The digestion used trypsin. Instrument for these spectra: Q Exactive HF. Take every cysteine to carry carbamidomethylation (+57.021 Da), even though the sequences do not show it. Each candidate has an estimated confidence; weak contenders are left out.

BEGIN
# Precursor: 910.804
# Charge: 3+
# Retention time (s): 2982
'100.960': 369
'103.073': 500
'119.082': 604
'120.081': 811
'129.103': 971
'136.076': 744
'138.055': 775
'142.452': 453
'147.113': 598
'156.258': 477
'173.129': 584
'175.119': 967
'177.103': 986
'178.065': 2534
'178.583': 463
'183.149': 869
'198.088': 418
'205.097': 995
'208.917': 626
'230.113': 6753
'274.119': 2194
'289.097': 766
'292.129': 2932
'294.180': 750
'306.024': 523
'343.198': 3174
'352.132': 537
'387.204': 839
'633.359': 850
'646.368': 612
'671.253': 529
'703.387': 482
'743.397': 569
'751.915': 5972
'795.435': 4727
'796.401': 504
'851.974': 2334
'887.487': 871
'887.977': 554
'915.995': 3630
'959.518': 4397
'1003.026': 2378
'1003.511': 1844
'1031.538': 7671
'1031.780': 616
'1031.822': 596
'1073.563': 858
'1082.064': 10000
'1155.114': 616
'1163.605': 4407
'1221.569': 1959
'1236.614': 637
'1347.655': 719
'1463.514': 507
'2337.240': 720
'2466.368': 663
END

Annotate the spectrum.
175.119	y1
646.368	y12²⁺
703.387	y14²⁺
751.915	y15²⁺
795.435	y16²⁺
851.974	y17²⁺
887.487	y18²⁺
915.995	y19²⁺
959.518	y20²⁺
1003.026	y21²⁺
1031.538	y22²⁺
1082.064	y23²⁺
1163.605	y24²⁺
205.097	b2
292.129	b3
743.397	y15-NH3²⁺
1073.563	y23-NH3²⁺
274.119	b3-H2O
387.204	b4-H2O
177.103	a2
120.081	immonium F
136.076	immonium Y

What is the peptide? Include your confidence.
{"GFSLYTGSSGALSPGGPQAQIAPRPASR": "99%"}